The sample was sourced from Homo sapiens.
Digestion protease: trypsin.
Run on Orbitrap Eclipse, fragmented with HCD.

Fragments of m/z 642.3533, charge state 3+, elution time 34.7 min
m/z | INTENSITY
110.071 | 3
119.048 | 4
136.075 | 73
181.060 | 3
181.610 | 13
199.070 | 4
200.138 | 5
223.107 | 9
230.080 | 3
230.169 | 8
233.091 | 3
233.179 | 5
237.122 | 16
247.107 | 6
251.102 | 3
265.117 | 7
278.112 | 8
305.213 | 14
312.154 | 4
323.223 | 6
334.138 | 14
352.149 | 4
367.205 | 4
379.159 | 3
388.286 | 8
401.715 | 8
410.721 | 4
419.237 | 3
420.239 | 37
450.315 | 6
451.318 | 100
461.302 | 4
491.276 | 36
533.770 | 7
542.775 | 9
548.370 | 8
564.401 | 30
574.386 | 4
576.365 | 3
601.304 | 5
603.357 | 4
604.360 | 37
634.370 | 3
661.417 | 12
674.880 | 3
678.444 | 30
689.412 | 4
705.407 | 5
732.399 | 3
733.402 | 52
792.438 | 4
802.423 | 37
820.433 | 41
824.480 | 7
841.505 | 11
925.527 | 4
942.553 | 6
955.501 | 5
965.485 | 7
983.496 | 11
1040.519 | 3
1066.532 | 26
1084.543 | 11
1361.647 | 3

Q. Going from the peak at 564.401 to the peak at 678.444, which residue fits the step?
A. A gap of 114.043 fits asparagine (N), residue mass 114.043.

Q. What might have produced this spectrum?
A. [TMTpro]-N[Deamidated]ALESYTYNIK[TMTpro]
Confidence: confident

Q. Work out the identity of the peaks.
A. y1 451.32, immonium Y 136.08, b4 733.40, b5 820.43, b1 420.24, b5-H2O 802.42, b3 604.36, b2 491.28, y2 564.40, y3 678.44, b7-H2O 1066.53, internal YT-CO 237.12, internal SYT-H2O 334.14, intact tag 305.21, y3-NH3 661.42, b7 1084.54, y4 841.51, b6 983.50, internal SY-CO 223.11, internal YN 278.11, internal YT 265.12, b6-H2O 965.49, y4-NH3 824.48, internal YT-H2O 247.11, y5 942.55, a6 955.50, a4 705.41, y5-NH3 925.53, a5 792.44, internal SYT 352.15, a3 576.37, internal TYN 379.16, internal SY 251.10, internal SY-H2O 233.09, b9 1361.65

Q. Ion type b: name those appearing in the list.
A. b1, b2, b3, b4, b5, b6, b7 and b9.

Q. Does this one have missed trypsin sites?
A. Missed sites: 0.

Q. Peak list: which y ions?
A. y1, y2, y3, y4 and y5.

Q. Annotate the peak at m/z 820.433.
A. The m/z 820.433 peak is b5, meaning the first 5 residues (NALES), charge 1+.